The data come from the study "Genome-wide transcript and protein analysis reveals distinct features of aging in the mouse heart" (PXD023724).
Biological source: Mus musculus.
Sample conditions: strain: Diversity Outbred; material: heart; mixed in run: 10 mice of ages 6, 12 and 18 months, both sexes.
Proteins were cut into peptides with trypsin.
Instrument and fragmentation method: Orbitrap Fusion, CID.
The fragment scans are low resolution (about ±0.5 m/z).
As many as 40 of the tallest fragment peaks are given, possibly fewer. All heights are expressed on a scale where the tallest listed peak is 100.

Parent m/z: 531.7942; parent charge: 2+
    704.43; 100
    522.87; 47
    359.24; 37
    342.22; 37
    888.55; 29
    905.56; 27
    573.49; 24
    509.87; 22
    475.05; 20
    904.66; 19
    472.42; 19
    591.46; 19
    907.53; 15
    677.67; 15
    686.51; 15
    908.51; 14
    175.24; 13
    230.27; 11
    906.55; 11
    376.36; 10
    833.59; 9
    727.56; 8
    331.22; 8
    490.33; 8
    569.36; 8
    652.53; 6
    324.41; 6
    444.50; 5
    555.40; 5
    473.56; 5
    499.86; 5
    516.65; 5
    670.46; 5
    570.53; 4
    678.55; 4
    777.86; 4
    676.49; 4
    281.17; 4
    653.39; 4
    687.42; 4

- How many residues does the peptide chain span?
  7 residues in total.

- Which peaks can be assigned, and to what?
  175.24: y1; 331.22: a1; 342.22: y3-NH3; 359.24: y3 or b1; 444.50: a2; 472.42: b2; 473.56: b2 iso1; 490.33: y4; 522.87: p-H2O++; 555.40: b3-H2O; 573.49: b3; 591.46: y5; 676.49: a4; 686.51: b4-H2O or y6-H2O; 704.43: y6; 888.55: b6

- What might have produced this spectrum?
  (+229.16)-EITMPSR (probable)